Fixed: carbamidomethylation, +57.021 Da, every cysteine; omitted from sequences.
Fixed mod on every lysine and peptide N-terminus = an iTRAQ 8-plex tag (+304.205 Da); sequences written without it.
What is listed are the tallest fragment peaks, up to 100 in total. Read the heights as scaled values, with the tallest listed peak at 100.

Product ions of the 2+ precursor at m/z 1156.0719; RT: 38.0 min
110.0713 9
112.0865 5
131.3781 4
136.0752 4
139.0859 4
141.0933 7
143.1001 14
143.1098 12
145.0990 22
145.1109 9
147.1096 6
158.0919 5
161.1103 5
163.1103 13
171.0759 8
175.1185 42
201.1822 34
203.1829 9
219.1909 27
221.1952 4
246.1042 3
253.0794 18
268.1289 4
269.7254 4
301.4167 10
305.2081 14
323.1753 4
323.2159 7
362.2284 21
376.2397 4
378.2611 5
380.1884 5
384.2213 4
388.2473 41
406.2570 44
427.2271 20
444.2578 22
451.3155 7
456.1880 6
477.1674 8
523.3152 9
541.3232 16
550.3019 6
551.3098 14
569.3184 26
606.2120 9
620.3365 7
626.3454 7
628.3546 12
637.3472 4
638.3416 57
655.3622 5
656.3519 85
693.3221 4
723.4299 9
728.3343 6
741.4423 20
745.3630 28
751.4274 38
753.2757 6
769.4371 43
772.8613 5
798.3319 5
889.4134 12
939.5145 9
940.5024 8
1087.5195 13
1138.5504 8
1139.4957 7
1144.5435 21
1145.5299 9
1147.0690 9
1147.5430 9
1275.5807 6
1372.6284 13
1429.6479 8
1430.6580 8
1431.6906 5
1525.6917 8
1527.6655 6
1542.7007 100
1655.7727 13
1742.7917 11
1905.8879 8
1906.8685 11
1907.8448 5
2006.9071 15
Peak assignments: 175.1185 -> y1 +R, 444.2578 -> y4 +P(ox)GV, 745.3630 -> y7 +P(ox)GM, 889.4134 -> y9 +GS, 1087.5195 -> y11 +PT, 1144.5435 -> y12 +G, 1275.5807 -> y13 +M, 1372.6284 -> y14 +P, 1429.6479 -> y15 +G, 1542.7007 -> y16 +P(ox), 1655.7727 -> y17 +L, 1742.7917 -> y18 +S, 1905.8879 -> y19 +Y, 406.2570 -> b1 +T, 569.3184 -> b2 +Y, 656.3519 -> b3 +S, 769.4371 -> b4 +L, 939.5145 -> b6 +P(ox)G, 158.0919 -> y1-17, 427.2271 -> y4-17, 728.3343 -> y7-17, 1525.6917 -> y16-17, 551.3098 -> b2-18, 638.3416 -> b3-18, 751.4274 -> b4-18, 378.2611 -> a1, 541.3232 -> a2, 628.3546 -> a3, 741.4423 -> a4, 1147.0690 -> p-18^2, 1147.5430 -> p-17^2, 171.0759 -> P(ox)G internal, 268.1289 -> P(ox)GP internal, 456.1880 -> P(ox)GPMG internal, 112.0865 -> imm. R-17, 136.0752 -> imm. Y, 1430.6580 -> y15 M+1
Likeliest peptide: TYSLP(ox)GPMGPTGSP(ox)GMP(ox)GVR (confidence 60%); alternatively TYSLP(ox)GPMGPTGSPGM(ox)P(ox)GVR (confidence 15%); alternatively another sequence or form (confidence 25%)

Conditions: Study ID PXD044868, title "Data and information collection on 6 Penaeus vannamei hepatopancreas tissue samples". The sample comes from Penaeus vannamei. Experimental condition: material: hepatopancreas; treatment: white spot syndrome virus infection; time: 12 h post infection. Digestion: trypsin. Source instrument: Q Exactive HF.